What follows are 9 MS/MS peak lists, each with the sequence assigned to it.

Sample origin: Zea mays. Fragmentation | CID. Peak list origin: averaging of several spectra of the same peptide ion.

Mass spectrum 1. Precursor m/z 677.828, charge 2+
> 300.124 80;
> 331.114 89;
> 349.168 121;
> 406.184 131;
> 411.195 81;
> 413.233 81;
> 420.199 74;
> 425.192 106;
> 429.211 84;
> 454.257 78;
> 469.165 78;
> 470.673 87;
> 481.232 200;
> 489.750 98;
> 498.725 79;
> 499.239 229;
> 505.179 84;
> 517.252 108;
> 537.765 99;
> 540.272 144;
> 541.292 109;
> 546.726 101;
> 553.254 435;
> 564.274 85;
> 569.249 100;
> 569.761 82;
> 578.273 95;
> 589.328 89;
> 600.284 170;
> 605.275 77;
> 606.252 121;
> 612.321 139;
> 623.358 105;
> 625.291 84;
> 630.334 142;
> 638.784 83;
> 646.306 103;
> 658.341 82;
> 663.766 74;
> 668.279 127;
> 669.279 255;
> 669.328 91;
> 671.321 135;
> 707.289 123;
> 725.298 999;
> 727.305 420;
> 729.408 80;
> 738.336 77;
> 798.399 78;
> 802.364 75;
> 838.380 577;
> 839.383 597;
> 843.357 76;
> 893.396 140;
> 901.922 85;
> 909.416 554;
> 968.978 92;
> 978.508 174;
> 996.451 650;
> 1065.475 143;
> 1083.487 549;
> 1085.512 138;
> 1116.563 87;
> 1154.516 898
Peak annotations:
y3 +DSK 349.168
y4 +G 406.184
y5 +F 553.254
y6 +D 668.279
y7 +G 725.298
y8 +L 838.380
y9 +A 909.416
y10 +S 996.451
y10++ 498.725
y11 +S 1083.487
y12 +A 1154.516
b6 517.252
b7 +L 630.334
y7-H2O 707.289
y11-H2O 1065.475
y12-NH3++ 569.249
y13-H2O++ 625.291
b6-H2O 499.239
b7-H2O 612.321
y8 isotope 839.383
First choice: SIASSALGDFGDSK (very strong)
Chemical formula: C57H91N15O23
Order not shown by the fragments: S1-I2, D12-K14

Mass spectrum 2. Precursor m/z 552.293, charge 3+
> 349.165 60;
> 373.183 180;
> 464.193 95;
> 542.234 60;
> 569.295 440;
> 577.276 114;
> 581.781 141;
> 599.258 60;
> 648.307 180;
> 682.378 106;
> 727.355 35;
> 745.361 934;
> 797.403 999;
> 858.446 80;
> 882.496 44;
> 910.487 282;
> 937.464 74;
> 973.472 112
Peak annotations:
y3 +SDK 349.165
y4 +D 464.193
y5 +I 577.276
y6 +A 648.307
y7 +P 745.361
y7++ 373.183
y8 +L 858.446
y9 +D 973.472
b5 569.295
b6 +I 682.378
b7 +D 797.403
b8 +L 910.487
y7-H2O 727.355
a8 882.496
PTDID internal 542.234
PAIDSD internal 599.258
First choice: RVPTDIDLPAIDSDK (very strong)
Chemical formula: C71H119N19O26
Order not shown by the fragments: R1-D5, S13-K15

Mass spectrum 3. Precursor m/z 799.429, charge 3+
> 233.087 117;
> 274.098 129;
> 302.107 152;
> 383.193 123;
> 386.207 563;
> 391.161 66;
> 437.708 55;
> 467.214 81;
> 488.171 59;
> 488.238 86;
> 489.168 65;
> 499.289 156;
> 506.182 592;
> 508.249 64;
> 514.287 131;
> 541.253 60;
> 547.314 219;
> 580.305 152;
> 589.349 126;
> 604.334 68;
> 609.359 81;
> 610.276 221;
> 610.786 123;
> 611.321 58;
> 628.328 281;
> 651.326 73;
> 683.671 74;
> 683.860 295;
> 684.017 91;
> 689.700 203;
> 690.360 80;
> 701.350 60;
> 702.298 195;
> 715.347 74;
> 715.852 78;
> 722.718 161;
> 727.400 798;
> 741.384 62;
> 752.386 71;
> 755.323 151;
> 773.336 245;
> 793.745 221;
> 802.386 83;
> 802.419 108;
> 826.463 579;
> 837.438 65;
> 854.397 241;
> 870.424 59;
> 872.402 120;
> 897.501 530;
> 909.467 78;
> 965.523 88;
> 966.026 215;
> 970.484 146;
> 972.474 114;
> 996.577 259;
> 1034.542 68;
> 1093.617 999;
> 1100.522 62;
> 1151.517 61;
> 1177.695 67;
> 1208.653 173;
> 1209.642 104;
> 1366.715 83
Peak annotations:
y5 604.334
y6 +H 741.384
y10 1177.695
y10++ 589.349
y17++ 965.523
y18+++ +H 689.700
y19+++ +V 722.718
b4 467.214
b5 +L 580.305
b6 +A 651.326
b7 +T 752.386
b11++ 610.276
b13++ +PL 715.347
y7-NH3 837.438
prec-NH3+++ 793.745
b11++ isotope 610.786
b13++ isotope 715.852
First choice: TEVHLATNHTDPLILHWSLAK (strong)
Chemical formula: C109H170N30O31
Order not shown by the fragments: T1-E2, N8-D11, P12-L13, W17-K21

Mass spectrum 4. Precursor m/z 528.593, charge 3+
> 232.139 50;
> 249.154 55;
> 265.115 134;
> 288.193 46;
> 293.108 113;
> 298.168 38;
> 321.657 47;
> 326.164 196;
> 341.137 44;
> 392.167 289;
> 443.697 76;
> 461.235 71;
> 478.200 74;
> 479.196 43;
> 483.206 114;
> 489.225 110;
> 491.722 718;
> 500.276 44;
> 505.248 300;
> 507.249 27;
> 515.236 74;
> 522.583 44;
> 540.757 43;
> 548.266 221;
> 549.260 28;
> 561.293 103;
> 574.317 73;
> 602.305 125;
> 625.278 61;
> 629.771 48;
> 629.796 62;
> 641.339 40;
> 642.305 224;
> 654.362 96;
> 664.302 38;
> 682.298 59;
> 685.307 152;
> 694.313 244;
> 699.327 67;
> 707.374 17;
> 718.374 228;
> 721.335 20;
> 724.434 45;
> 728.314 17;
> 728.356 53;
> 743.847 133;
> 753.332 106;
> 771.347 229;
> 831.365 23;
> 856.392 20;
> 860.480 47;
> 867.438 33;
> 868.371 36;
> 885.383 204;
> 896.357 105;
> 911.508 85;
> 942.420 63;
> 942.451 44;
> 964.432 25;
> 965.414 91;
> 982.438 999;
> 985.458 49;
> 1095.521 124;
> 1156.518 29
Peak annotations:
y2 +GR 232.139
y3 +C[+57.0215] 392.167
y4 +I 505.248
y5 +H 642.305
y5++ 321.657
y6 +E 771.347
y7 +N 885.383
y8 +P 982.438
y8++ 491.722
y9 +L 1095.521
y9++ 548.266
y10++ +Y 629.796
y11++ +E 694.313
y12++ +V 743.847
b3 +PVE 326.164
b4 +Y 489.225
b5 +L 602.305
b8 +PNE 942.451
y5-NH3 625.278
y6-H2O 753.332
y7-NH3 868.371
y8-H2O 964.432
y8-NH3 965.414
y8-NH3++ 483.206
y11-H2O++ 685.307
a3 298.168
a4 461.235
a5 574.317
prec-H2O+++ 522.583
EY-CO internal 265.115
EY internal 293.108
PNE internal 341.137
PNEH internal 478.200
PNEH internal isotope 479.196
First choice: PVEYLPNEHIC[+57.0215]GR (very strong)
Chemical formula: C69H106N20O21S
Order not shown by the fragments: G12-R13

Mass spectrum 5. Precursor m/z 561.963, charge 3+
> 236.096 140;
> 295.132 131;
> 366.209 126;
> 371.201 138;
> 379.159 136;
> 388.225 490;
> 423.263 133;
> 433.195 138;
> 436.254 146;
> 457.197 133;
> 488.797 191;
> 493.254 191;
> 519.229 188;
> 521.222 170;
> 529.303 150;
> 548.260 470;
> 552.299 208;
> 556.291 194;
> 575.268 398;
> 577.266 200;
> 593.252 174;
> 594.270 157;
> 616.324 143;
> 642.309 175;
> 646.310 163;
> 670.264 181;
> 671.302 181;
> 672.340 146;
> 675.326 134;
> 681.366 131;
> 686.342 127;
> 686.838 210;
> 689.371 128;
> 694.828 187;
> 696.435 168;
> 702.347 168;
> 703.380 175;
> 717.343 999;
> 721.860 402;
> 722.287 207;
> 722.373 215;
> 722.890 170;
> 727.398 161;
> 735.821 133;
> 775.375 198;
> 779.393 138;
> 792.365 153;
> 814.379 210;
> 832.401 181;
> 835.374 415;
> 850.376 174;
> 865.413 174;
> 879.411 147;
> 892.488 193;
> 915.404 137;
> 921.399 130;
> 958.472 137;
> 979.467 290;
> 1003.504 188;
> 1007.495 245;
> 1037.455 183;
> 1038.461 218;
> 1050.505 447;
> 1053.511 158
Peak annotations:
y4 388.225
y5 +C[+57.0215] 548.260
y7 +NI 775.375
y8 +G 832.401
y9 +F 979.467
y10 +A 1050.505
y11++ +H 594.270
y13++ +AL 686.342
y14++ +A 721.860
y4-NH3 371.201
y12-NH3++ 642.309
b4-H2O 366.209
prec-NH3+++ 556.291
y13++ isotope 686.838
y14++ isotope 722.373
First choice: QLAALHAFGNIC[+57.0215]GVGR (very strong)
Chemical formula: C73H118N24O20S
Order not shown by the fragments: Q1-L2, A4-L5, N10-I11, G13-R16

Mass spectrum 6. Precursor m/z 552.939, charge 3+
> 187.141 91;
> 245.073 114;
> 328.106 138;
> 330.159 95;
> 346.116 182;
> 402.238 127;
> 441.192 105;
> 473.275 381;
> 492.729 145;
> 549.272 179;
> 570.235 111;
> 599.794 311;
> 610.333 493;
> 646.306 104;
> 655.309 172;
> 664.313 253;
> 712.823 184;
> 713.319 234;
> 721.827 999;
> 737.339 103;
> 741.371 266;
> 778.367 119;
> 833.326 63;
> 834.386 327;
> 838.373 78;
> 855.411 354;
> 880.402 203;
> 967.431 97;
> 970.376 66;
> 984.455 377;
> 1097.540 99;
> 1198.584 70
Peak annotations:
y3 +LNR 402.238
y4 +A 473.275
y5 +H 610.333
y6 +M 741.371
y7 +N 855.411
y8 +E 984.455
y8++ 492.729
y9 +L 1097.540
y9++ 549.272
y10 +T 1198.584
y10++ 599.794
y11++ +E 664.313
y12++ +D 721.827
y13++ +L 778.367
b3 +TLD 330.159
y8-NH3 967.431
y12-H2O++ 712.823
y12-NH3++ 713.319
b4-H2O 441.192
a2 187.141
DE internal 245.073
DET-H2O internal 328.106
DET internal 346.116
First choice: TLDETLENMHALNR (very strong)
Chemical formula: C68H113N21O25S
Order not shown by the fragments: L12-R14

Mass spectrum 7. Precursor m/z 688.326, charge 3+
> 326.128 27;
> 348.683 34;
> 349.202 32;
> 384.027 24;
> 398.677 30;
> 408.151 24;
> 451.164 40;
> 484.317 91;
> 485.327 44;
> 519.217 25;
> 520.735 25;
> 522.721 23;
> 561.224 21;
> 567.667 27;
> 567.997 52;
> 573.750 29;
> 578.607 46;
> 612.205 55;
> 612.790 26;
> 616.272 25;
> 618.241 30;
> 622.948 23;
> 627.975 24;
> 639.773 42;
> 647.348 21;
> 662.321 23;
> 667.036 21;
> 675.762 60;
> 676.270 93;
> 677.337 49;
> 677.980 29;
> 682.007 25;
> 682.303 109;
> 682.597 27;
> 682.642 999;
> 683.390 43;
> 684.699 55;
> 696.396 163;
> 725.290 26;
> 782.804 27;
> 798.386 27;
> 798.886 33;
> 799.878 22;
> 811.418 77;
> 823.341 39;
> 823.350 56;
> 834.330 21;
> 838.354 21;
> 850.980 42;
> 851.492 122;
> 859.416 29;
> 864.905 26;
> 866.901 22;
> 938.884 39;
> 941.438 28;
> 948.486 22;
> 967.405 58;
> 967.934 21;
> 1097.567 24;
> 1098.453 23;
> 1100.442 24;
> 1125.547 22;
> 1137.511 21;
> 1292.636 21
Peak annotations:
y4 484.317
y6 +PD 696.396
y7 +D 811.418
y8 +H 948.486
y14++ 798.386
y15++ +H 866.901
y17++ +AM 967.934
b4-NH3 451.164
b7-NH3 823.350
b9-NH3 967.405
b10-NH3 1098.453
b11-NH3++ 618.241
b12-NH3++ 675.762
b15-NH3++ 838.354
prec-H2O+++ 682.303
prec-NH3+++ 682.642
GMH internal 326.128
y4 isotope 485.327
b12-NH3++ isotope 676.270
y14++ isotope 798.886
First choice: QAMHC[+57.0215]IVSGMHDPDLPVR (strong)
Chemical formula: C86H139N27O26S3
Order not shown by the fragments: A2-M3, C5-M10, P13-D14, L15-R18

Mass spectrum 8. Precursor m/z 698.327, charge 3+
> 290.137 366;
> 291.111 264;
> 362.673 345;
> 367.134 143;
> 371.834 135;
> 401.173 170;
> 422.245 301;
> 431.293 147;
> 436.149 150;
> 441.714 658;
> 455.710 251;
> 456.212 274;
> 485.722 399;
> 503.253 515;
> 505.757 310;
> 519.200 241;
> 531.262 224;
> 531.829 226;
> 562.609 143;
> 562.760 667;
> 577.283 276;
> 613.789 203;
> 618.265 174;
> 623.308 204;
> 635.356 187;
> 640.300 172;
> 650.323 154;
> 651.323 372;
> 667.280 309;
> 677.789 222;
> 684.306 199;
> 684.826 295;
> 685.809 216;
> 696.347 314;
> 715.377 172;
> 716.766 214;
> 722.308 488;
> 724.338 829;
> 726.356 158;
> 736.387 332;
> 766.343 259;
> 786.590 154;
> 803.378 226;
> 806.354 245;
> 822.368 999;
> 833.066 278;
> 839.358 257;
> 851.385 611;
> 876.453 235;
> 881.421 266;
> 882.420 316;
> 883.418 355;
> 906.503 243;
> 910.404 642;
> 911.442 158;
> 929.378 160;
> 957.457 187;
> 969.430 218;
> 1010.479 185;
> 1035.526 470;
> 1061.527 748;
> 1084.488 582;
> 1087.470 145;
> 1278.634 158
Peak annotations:
y4 503.253
y5 +F 650.323
y7 +GD 822.368
y8 +F 969.430
b5 577.283
b6 +F 724.338
b6++ 362.673
b7 +W 910.404
b7++ 455.710
b9++ +VD 562.760
b12++ +FGD 722.308
b14++ +FS 839.358
a6 696.347
a7 882.420
WVD internal 401.173
b7++ isotope 456.212
a7 isotope 883.418
First choice: RHPDAFWVDFGDFSFLH (very strong)
Chemical formula: C101H129N25O25
Order not shown by the fragments: R1-A5, V8-D9, G11-D12, F15-H17

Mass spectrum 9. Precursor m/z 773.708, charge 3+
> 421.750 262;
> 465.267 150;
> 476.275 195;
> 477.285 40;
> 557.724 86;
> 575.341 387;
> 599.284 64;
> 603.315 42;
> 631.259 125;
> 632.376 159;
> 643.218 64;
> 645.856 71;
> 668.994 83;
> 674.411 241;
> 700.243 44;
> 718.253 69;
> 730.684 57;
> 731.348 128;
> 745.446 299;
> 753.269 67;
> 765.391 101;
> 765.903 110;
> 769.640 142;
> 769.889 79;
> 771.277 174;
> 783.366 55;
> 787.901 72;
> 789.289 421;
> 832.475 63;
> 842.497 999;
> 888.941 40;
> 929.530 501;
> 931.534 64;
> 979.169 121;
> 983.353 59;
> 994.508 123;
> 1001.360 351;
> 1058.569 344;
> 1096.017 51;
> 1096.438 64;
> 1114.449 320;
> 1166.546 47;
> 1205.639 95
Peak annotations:
y4 476.275
y5 +V 575.341
y6 +V 674.411
y7 +A 745.446
y8 +P 842.497
y8++ 421.750
y9 +S 929.530
y9++ 465.267
y10 +E 1058.569
y11 +F 1205.639
y11++ 603.315
y14++ +PDI 765.903
b9 718.253
b10 +A 789.289
b12 +PD 1001.360
b13 +I 1114.449
b8-H2O 643.218
b9-H2O 700.243
b10-H2O 771.277
b12-H2O 983.353
b13-H2O 1096.438
y4 isotope 477.285
First choice: SAN[+0.9840]GN[+0.9840]GSAGAPDIFESPAVVSLTR (strong)
Chemical formula: C98H155N27O38
Order not shown by the fragments: S1-G9, P11-D12, S21-R24